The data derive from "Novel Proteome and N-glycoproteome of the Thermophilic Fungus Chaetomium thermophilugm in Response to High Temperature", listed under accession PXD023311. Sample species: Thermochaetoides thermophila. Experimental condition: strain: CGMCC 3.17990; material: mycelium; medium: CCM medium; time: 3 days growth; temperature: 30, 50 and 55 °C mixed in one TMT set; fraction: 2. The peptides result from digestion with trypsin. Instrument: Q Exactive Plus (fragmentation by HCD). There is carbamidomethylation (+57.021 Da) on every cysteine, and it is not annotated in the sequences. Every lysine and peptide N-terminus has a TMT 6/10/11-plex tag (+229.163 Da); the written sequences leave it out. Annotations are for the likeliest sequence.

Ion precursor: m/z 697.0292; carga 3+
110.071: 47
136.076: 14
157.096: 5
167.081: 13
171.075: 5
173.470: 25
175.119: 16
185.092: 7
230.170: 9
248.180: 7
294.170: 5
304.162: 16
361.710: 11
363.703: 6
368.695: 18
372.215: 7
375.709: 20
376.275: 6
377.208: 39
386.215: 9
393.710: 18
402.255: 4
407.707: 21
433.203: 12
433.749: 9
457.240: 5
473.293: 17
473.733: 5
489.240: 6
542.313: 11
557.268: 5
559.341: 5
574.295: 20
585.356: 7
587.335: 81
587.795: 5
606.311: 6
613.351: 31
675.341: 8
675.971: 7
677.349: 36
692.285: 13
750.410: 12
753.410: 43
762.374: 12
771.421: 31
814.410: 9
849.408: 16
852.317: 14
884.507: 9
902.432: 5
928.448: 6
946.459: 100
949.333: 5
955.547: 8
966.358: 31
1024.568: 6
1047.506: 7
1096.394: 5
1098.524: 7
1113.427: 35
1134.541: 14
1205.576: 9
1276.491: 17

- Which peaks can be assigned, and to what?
  175.119 (y1), 574.295 (y5), 675.341 (y6), 762.374 (y7), 849.408 (y8), 946.459 (y9), 473.733 (y9^2+), 1047.506 (y10), 1134.541 (y11), 1205.576 (y12), 402.255 (b2), 473.293 (b3), 587.335 (b4), 771.421 (b6), 884.507 (b7), 955.547 (b8), 557.268 (y5-NH3), 928.448 (y9-H2O), 753.410 (b6-H2O), 1024.568 (b9-H2O), 559.341 (a4), 157.096 (internal PS-CO), 167.081 (internal PS-H2O), 185.092 (internal PS), 230.170 (cleaved tag)

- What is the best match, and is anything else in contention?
  TAANPSLASTPSSTPTNSR, 99%